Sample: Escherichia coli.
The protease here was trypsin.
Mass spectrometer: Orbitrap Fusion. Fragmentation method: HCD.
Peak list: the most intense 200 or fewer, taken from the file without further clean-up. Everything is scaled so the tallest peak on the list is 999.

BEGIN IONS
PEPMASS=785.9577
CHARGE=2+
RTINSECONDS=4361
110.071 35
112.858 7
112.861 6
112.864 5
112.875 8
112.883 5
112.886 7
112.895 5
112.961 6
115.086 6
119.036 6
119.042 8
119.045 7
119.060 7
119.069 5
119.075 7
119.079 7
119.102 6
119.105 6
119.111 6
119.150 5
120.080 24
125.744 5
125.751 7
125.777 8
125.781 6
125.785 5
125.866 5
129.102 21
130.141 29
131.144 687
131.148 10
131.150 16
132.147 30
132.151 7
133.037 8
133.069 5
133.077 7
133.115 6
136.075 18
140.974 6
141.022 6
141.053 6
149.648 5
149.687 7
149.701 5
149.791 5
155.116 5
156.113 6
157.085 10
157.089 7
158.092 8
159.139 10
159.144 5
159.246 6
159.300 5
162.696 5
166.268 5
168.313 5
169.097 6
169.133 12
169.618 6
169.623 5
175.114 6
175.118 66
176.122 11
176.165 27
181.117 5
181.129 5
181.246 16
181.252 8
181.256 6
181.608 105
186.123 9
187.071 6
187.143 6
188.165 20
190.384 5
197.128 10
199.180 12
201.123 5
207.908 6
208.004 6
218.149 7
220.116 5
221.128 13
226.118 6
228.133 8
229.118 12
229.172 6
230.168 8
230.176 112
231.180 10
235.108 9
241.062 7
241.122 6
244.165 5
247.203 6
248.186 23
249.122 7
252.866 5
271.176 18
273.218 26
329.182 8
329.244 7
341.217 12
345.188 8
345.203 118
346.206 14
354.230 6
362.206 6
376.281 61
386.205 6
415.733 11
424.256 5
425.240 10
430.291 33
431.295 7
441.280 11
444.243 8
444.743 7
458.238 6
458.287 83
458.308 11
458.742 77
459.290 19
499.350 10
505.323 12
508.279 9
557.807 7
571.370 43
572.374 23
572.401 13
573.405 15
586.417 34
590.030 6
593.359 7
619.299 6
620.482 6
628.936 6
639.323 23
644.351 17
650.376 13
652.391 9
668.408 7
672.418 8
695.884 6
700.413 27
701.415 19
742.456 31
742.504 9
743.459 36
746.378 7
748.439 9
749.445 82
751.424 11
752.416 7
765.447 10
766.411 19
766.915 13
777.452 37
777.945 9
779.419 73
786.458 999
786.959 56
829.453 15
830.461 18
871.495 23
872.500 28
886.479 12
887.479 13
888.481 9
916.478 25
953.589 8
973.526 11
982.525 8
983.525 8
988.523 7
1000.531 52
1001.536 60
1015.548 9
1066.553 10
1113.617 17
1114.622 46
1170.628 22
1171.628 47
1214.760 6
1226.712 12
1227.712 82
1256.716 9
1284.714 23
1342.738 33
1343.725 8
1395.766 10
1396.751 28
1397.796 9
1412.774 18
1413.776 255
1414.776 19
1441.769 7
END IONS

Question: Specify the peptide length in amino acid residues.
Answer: 12 amino acid residues.

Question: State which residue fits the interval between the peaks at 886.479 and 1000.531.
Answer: The gap equals 114.052 and corresponds to asparagine (N), which has a residue mass of 114.043.

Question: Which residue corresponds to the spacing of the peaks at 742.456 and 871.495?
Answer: A difference of 129.039 is observed; it matches glutamate (E), residue mass 129.043.

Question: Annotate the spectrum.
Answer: reporter (130.141), reporter (131.144), reporter (131.148), reporter (131.150), reporter 13C (132.147), y1-NH3 (158.092), y1 (175.118), y1 13C (176.122), y2-NH3 (271.176), b1 (345.203), b1 13C (346.206), a2 (430.291), a2 13C (431.295), y4-NH3 (441.280), b2 (458.287), y4 (458.308), b2 13C (459.290), b3 (571.370), b3 13C (572.374), y6-NH3 (668.408), a4 (672.418), b4 (700.413), b4 13C (701.415), y7 (742.456), p-NH3 2+ (777.452), b5 (829.453), y8 (871.495), b6 (886.479), b6 13C (887.479), b6 13C2 (888.481), y9-H2O (982.525), y9-H2O 13C (983.525), b7 (1000.531), b7 13C (1001.536), b8 (1113.617), b9 (1170.628), y11 (1226.712)

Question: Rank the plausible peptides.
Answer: [+229.1629]-DLIEEGNLGLIR
Est. probability: 0.99

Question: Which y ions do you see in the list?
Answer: y1, y4, y7, y8 and y11.

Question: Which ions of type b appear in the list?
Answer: b1, b2, b3, b4, b5, b6, b7, b8 and b9.

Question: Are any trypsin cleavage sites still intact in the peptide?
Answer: Zero.